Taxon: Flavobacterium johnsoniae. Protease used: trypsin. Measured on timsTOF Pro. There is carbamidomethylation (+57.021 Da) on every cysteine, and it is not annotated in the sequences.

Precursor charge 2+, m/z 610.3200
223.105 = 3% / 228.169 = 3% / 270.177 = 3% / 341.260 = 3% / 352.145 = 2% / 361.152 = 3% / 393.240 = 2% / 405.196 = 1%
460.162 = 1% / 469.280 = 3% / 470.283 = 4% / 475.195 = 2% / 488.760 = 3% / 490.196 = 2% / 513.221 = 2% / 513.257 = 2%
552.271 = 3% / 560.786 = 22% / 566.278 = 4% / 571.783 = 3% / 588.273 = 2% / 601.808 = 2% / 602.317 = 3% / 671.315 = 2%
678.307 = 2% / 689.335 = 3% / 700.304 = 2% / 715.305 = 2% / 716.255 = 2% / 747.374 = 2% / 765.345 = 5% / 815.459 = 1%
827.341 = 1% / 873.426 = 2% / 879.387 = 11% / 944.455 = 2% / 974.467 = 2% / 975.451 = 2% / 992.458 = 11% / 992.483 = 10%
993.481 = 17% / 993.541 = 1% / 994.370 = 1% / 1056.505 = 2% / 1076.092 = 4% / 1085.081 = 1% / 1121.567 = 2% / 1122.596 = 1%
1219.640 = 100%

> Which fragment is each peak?
405.20 = y3, 678.31 = y5, 765.35 = y6, 879.39 = y7, 992.48 = y8, 560.79 = y9²⁺, 228.17 = b2, 341.26 = b3, 815.46 = b7, 974.47 = y8-H2O, 975.45 = y8-NH3, 552.27 = y9-NH3²⁺, 1056.51 = b9-NH3, 601.81 = precursor-NH3²⁺, 1219.64 = precursor, 361.15 = SCL internal, 475.20 = LNSC internal, 490.20 = SCLE internal

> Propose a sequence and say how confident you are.
VKLNSCLEEK - 99%

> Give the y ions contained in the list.
y3, y5, y6, y7, y8 and y9.

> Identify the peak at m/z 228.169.
m/z 228.169 is identified as b2, representing the first 2 residues (VK), charge 1+.

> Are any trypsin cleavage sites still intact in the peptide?
1, namely after K2.

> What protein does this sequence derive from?
Chemotaxis protein MotB (SAMN05444388_11065, A0A1M5SNU0), residues 42 to 51; it is shared, with other genes numbering 1.